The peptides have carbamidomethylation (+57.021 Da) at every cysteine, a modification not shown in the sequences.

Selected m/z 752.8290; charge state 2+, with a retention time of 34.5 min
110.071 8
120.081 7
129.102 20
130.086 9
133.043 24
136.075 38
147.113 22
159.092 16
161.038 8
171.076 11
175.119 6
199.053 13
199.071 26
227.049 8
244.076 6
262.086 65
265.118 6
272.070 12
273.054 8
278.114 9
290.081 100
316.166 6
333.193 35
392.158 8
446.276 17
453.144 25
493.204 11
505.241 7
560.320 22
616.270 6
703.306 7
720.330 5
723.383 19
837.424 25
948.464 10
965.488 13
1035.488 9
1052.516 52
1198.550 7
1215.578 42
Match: CEYSQNYNLWK 0.99
Formula: C67H93N17O21S; Share of listed intensity explained: 83%; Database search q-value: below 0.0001; Stretches of unproven order: C1-E2
Peak assignments: 147.11 [y1]; 333.19 [y2]; 446.28 [y3]; 560.32 [y4]; 723.38 [y5]; 837.42 [y6]; 965.49 [y7]; 1052.52 [y8]; 1215.58 [y9]; 290.08 [b2]; 453.14 [b3]; 129.10 [y1-H2O]; 130.09 [y1-NH3]; 316.17 [y2-NH3]; 948.46 [y7-NH3]; 1035.49 [y8-NH3]; 1198.55 [y9-NH3]; 272.07 [b2-H2O]; 133.04 [a1]; 262.09 [a2]; 278.11 [internal NY]; 392.16 [internal NYN]; 493.20 [internal YSQN]; 505.24 [internal NYNL]; 136.08 [imm(Y)]; 159.09 [imm(W)]

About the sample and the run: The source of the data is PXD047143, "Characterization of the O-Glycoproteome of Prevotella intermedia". The sample analysed here came from Prevotella intermedia ATCC 25611 = DSM 20706. Conditions of this sample: strain: ATCC 25611. The protease used was trypsin. The spectra were recorded on Orbitrap Fusion Lumos.